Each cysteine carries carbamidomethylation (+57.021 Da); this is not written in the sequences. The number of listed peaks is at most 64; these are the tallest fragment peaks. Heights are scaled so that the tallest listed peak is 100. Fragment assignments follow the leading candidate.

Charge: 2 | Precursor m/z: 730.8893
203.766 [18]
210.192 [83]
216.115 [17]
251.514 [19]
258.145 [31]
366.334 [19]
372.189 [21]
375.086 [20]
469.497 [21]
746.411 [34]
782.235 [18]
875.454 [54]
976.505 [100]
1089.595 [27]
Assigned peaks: 746.411 y7; 875.454 y8 +E; 976.505 y9 +T; 1089.595 y10 +L; 258.145 b3 +SVA; 372.189 b4 +N
Candidate peptides:
  SVANLTEADLSGKR (confidence 90%)
Bond coverage: 5 of 13

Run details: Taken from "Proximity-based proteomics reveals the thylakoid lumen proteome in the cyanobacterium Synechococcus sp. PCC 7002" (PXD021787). Organisms in this study: Synechococcus sp. and Picosynechococcus sp. PCC 7002. Sample details: strain: PCC 7002; material: cells; medium: A+ medium, 37 °C, continuous light; treatment: biotin-phenol 2.5 mM 30 min then H2O2 10 mM 1 min (APEX2 labelling); extract: streptavidin enrichment of biotinylated proteins, on-bead trypsin digest. Digestion of the proteins employed trypsin. Instrument | Q Exactive HF-X. Fragment m/z values are singly charged equivalents where a charge could be assigned, and as recorded otherwise.